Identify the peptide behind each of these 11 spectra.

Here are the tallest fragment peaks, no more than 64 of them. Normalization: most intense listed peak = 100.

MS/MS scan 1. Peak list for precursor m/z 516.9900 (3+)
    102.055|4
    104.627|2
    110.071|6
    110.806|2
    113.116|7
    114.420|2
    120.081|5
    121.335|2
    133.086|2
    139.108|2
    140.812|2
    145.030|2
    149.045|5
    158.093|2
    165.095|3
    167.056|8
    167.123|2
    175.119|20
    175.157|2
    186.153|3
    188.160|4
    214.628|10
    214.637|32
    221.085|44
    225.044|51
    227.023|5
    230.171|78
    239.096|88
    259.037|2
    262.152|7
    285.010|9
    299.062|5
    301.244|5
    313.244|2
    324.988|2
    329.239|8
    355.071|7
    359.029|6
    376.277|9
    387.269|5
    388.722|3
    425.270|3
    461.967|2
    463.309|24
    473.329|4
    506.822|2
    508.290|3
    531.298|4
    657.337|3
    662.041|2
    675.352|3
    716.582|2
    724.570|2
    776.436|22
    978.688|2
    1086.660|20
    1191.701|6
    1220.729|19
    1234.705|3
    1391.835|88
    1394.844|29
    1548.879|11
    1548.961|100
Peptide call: (tmt)-VSK(tmt)PTDSK(tmt), probable
Modifications: a TMT 6/10/11-plex tag on the N-terminus, a TMT 6/10/11-plex tag on K3 and a TMT 6/10/11-plex tag on K8; Calculated monoisotopic mass: 1547.9491 Da; Protein match: Aspartate--tRNA ligase, mitochondrial (DARS2, Q6PI48); Neutral mass: 1547.948 Da
Peak identities:
376.277 y1+
463.309 y2+
776.436 y5+
388.722 y5++
1220.729 y7+
329.239 b1+
387.269 b3++
1086.660 b6+
301.244 a1+
1548.961 prec+
230.171 tag ion

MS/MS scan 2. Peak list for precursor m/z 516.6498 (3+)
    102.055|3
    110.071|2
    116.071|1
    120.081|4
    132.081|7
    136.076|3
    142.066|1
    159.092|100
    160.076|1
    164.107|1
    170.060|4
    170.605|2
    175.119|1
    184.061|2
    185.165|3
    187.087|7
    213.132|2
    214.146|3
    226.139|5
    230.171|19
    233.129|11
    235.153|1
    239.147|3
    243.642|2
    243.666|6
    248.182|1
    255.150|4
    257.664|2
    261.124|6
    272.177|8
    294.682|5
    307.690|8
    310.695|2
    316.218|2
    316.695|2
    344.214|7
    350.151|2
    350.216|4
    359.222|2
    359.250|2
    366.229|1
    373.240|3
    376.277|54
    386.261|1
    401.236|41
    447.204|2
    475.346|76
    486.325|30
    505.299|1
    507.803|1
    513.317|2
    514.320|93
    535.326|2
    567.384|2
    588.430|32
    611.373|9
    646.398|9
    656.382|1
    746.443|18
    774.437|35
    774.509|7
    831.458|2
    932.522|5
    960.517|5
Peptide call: (tmt)-NGIPYWIVK(tmt), secure
Modifications: a TMT 6/10/11-plex tag on the N-terminus and a TMT 6/10/11-plex tag on K9; Calculated monoisotopic mass: 1546.9277 Da; Protein match: Pro-cathepsin H (CTSH, P09668); Neutral mass: 1546.928 Da
Peak identities:
376.277 y1+
475.346 y2+
588.430 y3+
774.509 y4+
344.214 b1+
401.236 b2+
514.320 b3+
611.373 b4+
774.437 b5+
960.517 b6+
359.250 y1-NH3+
316.218 a1+
373.240 a2+
486.325 a3+
746.443 a5+
932.522 a6+
233.129 int. PY-CO
261.124 int. PY
350.151 int. YW
447.204 int. PYW
136.076 immonium Y
159.092 immonium W
230.171 tag ion

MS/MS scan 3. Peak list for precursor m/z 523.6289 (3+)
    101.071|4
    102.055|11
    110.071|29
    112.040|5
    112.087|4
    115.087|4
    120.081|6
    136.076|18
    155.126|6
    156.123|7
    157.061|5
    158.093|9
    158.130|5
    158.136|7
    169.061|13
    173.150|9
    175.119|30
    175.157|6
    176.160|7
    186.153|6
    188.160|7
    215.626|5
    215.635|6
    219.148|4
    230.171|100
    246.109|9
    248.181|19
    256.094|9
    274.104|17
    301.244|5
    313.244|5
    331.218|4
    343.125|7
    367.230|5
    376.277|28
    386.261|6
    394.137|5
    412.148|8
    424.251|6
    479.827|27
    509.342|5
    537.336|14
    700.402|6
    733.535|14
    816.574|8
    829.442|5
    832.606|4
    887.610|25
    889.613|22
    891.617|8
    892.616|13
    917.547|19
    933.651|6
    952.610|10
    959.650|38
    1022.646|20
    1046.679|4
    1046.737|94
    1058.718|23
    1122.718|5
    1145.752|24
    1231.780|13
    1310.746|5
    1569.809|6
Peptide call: (ac)-SGSSSVAAM(ox)K(tmt)K(tmt), probable
Modifications: acetylation on the N-terminus, oxidation on M9, a TMT 6/10/11-plex tag on K10 and a TMT 6/10/11-plex tag on K11; Calculated monoisotopic mass: 1567.8645 Da; Protein match: Guanine nucleotide-binding protein G(I)/G(S)/G(O) subunit gamma-5 (GNG5, P63218); Neutral mass: 1567.865 Da
Peak identities:
376.277 y1+
733.535 y2+
1022.646 y5+
274.104 b3+
816.574 y3-CH4SO+
887.610 y4-CH4SO+
1231.780 y8-CH4SO+
169.061 b2-H2O+
256.094 b3-H2O+
343.125 b4-H2O+
102.055 a1+
246.109 a3+
230.171 tag ion

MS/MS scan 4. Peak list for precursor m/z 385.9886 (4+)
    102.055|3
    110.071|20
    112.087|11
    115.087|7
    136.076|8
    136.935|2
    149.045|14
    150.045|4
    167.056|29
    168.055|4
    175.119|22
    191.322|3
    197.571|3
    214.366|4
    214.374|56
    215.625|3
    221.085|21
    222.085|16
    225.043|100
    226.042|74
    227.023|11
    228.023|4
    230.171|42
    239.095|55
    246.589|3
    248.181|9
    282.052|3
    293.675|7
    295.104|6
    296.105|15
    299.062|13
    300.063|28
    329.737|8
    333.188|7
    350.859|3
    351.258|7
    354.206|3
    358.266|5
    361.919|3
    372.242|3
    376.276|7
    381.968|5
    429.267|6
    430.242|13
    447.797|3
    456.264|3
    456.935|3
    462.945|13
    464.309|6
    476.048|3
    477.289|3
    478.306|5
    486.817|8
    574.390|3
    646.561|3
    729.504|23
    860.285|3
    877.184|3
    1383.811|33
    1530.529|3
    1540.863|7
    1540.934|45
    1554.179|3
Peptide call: (tmt)-AK(tmt)APERPGTR, probable
Modifications: a TMT 6/10/11-plex tag on the N-terminus and a TMT 6/10/11-plex tag on K2; Calculated monoisotopic mass: 1539.9251 Da; Protein match: Helicase SRCAP (SRCAP, Q6ZRS2); Neutral mass: 1539.925 Da
Peak identities:
175.119 y1+
333.188 y3+
430.242 y4+
215.625 y4++
293.675 y5++
329.737 b2++
729.504 b3+
478.306 b5++
1540.934 prec+
102.055 immonium E
112.087 immonium R-NH3
230.171 tag ion

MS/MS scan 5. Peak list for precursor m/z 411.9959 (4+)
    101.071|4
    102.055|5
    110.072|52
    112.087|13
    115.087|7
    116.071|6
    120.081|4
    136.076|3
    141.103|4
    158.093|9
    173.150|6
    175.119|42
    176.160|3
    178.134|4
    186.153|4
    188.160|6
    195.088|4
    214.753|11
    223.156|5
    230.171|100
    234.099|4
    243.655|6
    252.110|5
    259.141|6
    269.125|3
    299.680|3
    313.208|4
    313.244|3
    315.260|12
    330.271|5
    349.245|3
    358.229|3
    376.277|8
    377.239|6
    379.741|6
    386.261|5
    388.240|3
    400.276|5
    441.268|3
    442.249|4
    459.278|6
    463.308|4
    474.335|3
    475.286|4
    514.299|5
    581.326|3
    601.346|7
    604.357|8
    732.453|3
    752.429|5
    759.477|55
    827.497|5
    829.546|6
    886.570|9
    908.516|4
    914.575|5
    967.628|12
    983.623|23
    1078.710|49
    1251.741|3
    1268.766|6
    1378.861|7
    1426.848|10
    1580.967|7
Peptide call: (tmt)-M(ox)ERPGPSLK(tmt)R, secure
Modifications: a TMT 6/10/11-plex tag on the N-terminus, oxidation on M1 and a TMT 6/10/11-plex tag on K9; Calculated monoisotopic mass: 1643.9547 Da; Protein match: Inositol-3-phosphate synthase 1 (ISYNA1, Q9NPH2); Neutral mass: 1643.954 Da
Peak identities:
175.119 y1+
829.546 y5+
886.570 y6+
983.623 y7+
1268.766 y9+
158.093 y1-NH3+
1251.741 y9-NH3+
442.249 b2-CH4SO+
752.429 b5-CH4SO+
102.055 immonium E
112.087 immonium R-NH3
230.171 tag ion

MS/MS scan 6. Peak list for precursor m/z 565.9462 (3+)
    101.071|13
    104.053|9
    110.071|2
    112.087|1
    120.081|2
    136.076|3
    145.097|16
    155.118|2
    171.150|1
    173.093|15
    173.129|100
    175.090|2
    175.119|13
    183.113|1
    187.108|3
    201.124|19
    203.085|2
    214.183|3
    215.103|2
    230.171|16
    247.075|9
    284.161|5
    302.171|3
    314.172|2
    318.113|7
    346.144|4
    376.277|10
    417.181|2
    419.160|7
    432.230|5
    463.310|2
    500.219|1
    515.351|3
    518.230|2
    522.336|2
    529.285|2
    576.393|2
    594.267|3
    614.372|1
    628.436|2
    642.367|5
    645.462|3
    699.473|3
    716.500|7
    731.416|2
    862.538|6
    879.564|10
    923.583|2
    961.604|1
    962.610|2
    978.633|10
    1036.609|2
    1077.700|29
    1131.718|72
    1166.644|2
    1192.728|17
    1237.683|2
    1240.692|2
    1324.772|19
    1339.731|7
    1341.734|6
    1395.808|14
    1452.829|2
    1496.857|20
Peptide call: (tmt)-SDPLMDTLSSMNR, probable
Modifications: a TMT 6/10/11-plex tag on the N-terminus; Calculated monoisotopic mass: 1694.8170 Da; Protein match: Putative E3 ubiquitin-protein ligase UBR7 (UBR7, Q8N806); Neutral mass: 1694.817 Da
Peak identities:
175.119 y1+
594.267 y5+
432.230 b2+
529.285 b3+
642.367 b4+
614.372 a4+
104.053 immonium M
112.087 immonium R-NH3
230.171 tag ion

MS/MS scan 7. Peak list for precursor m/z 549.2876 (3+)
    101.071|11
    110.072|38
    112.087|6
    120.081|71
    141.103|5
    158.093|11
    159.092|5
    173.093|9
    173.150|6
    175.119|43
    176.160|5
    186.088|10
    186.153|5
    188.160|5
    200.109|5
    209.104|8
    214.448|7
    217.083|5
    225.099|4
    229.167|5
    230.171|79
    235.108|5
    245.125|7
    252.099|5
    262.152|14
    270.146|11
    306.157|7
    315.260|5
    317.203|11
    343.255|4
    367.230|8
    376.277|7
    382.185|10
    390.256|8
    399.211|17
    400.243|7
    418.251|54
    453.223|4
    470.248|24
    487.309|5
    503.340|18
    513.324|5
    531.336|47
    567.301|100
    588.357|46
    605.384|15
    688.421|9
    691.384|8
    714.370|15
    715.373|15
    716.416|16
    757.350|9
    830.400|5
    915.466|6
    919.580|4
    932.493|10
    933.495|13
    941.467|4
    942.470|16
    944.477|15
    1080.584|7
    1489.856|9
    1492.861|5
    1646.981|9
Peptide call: (tmt)-STLGQTDFPAHSR, secure
Modifications: a TMT 6/10/11-plex tag on the N-terminus; Calculated monoisotopic mass: 1644.8423 Da; Protein match: Chromodomain-helicase-DNA-binding protein 2 (CHD2, O14647); Neutral mass: 1644.841 Da
Peak identities:
175.119 y1+
262.152 y2+
399.211 y3+
200.109 y3++
470.248 y4+
567.301 y5+
714.370 y6+
317.203 b1+
418.251 b2+
531.336 b3+
588.357 b4+
716.416 b5+
932.493 b7+
158.093 y1-NH3+
245.125 y2-NH3+
382.185 y3-NH3+
453.223 y4-NH3+
400.243 b2-H2O+
513.324 b3-H2O+
915.466 b7-NH3+
390.256 a2+
503.340 a3+
688.421 a5+
186.088 int. GQ
209.104 int. AH
217.083 int. TD
225.099 int. HS
306.157 int. PAH
101.071 immonium Q
110.072 immonium H
112.087 immonium R-NH3
120.081 immonium F
230.171 tag ion

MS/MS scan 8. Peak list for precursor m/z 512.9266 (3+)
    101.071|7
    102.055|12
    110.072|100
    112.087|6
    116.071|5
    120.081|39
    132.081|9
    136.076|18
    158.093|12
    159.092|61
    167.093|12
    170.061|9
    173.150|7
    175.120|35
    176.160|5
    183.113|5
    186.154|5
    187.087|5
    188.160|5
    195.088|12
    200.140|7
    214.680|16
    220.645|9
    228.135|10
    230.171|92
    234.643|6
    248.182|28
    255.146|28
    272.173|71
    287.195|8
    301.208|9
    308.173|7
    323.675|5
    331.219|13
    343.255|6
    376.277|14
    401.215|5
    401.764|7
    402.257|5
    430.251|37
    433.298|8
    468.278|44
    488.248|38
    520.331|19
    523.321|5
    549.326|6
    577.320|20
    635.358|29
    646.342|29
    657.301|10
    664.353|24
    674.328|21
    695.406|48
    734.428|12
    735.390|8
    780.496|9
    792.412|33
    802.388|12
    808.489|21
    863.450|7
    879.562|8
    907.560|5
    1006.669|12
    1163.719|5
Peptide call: (tmt)-AEFSAGAWSEPR, secure
Modifications: a TMT 6/10/11-plex tag on the N-terminus; Calculated monoisotopic mass: 1535.7571 Da; Protein match: ADP-ribosylation factor-like protein 6-interacting protein 6 (ARL6IP6, Q8N6S5); Neutral mass: 1535.758 Da
Peak identities:
175.120 y1+
272.173 y2+
401.215 y3+
488.248 y4+
674.328 y5+
802.388 y7+
301.208 b1+
430.251 b2+
577.320 b3+
664.353 b4+
735.390 b5+
792.412 b6+
863.450 b7+
158.093 y1-NH3+
255.146 y2-NH3+
657.301 y5-NH3+
646.342 b4-H2O+
402.257 a2+
549.326 a3+
102.055 immonium E
112.087 immonium R-NH3
120.081 immonium F
159.092 immonium W
230.171 tag ion

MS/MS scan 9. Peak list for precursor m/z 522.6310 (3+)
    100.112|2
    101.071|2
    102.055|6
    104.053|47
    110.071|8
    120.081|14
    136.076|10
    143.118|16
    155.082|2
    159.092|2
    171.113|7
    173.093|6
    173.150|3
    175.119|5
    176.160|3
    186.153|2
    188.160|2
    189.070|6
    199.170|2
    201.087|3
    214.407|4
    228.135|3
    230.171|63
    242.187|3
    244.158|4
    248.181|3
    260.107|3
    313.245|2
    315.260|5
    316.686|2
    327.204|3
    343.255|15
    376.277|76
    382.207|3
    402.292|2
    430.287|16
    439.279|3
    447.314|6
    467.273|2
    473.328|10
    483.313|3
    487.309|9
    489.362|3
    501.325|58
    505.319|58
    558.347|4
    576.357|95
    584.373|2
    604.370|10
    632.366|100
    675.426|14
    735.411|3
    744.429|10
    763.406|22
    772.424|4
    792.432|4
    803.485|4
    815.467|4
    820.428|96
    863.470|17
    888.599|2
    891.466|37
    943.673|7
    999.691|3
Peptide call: (tmt)-LSAMMGAVAEK(tmt), secure
Modifications: a TMT 6/10/11-plex tag on the N-terminus and a TMT 6/10/11-plex tag on K11; Calculated monoisotopic mass: 1564.8723 Da; Protein match: N(6)-adenosine-methyltransferase catalytic subunit METTL3 (METTL3, Q86U44); Neutral mass: 1564.871 Da
Peak identities:
376.277 y1+
505.319 y2+
576.357 y3+
675.426 y4+
803.485 y6+
343.255 b1+
430.287 b2+
501.325 b3+
632.366 b4+
763.406 b5+
820.428 b6+
891.466 b7+
487.309 y2-H2O+
244.158 y2-H2O++
558.347 y3-H2O+
483.313 b3-H2O+
315.260 a1+
402.292 a2+
473.328 a3+
604.370 a4+
735.411 a5+
792.432 a6+
863.470 a7+
143.118 int. AV-CO
171.113 int. AV
173.093 int. AE-CO
189.070 int. MG
201.087 int. AE
228.135 int. GAV
260.107 int. MGA
102.055 immonium E
104.053 immonium M
230.171 tag ion

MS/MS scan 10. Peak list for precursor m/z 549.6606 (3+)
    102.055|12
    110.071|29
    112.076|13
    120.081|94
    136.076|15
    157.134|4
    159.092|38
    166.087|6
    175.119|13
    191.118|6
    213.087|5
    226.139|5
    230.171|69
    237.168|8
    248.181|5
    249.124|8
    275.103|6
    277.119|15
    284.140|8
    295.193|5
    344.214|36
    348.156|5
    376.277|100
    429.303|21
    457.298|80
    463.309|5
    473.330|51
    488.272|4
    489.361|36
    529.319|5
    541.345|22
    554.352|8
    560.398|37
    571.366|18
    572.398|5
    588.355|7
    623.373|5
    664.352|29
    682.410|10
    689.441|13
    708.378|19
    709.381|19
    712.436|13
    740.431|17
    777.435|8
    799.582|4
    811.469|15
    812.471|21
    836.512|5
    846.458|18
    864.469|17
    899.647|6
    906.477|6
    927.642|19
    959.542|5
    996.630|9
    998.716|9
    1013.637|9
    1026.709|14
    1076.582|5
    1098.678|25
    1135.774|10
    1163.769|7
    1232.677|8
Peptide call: (tmt)-NIPWAFEAIK(tmt), secure
Modifications: a TMT 6/10/11-plex tag on the N-terminus and a TMT 6/10/11-plex tag on K10; Calculated monoisotopic mass: 1645.9598 Da; Protein match: Protein mono-ADP-ribosyltransferase PARP4 (PARP4, Q9UKK3); Neutral mass: 1645.960 Da
Peak identities:
376.277 y1+
489.361 y2+
560.398 y3+
689.441 y4+
836.512 y5+
344.214 b1+
457.298 b2+
554.352 b3+
740.431 b4+
811.469 b5+
429.303 a2+
712.436 a4+
249.124 int. FE-CO
277.119 int. FE
284.140 int. PW
348.156 int. AFE
102.055 immonium E
120.081 immonium F
159.092 immonium W
230.171 tag ion

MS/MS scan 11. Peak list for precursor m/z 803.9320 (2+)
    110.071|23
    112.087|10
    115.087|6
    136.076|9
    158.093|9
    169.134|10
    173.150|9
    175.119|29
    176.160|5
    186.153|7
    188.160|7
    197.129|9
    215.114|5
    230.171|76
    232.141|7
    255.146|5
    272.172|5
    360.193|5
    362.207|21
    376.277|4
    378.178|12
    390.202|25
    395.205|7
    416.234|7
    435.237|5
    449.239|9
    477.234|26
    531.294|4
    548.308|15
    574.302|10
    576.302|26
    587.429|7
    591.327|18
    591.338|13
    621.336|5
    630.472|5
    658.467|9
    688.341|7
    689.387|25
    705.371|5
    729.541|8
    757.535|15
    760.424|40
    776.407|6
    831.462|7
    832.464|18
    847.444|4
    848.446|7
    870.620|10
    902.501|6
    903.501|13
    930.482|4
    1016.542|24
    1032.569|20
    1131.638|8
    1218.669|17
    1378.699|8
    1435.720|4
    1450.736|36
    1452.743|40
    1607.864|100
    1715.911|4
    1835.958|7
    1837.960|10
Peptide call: (tmt)-C(cam)SVLAAANPVYGR, secure
Modifications: a TMT 6/10/11-plex tag on the N-terminus and carbamidomethylation on C1; Calculated monoisotopic mass: 1605.8500 Da; Protein match: DNA replication licensing factor MCM3 (MCM3, P25205); Neutral mass: 1605.849 Da
Peak identities:
175.119 y1+
232.141 y2+
395.205 y3+
591.327 y5+
705.371 y6+
776.407 y7+
847.444 y8+
390.202 b1+
477.234 b2+
576.302 b3+
689.387 b4+
760.424 b5+
831.462 b6+
902.501 b7+
1016.542 b8+
158.093 y1-NH3+
215.114 y2-NH3+
378.178 y3-NH3+
574.302 y5-NH3+
688.341 y6-NH3+
362.207 a1+
449.239 a2+
548.308 a3+
360.193 int. PVY
112.087 immonium R-NH3
136.076 immonium Y
230.171 tag ion

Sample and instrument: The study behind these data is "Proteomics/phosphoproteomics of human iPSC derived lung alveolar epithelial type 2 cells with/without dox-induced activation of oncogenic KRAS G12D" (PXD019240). The origin of the sample is Homo sapiens. Enzymatic digestion was performed using trypsin. Instrument: Q Exactive HF-X. Fragment m/z values are singly charged equivalents where a charge could be assigned, and as recorded otherwise.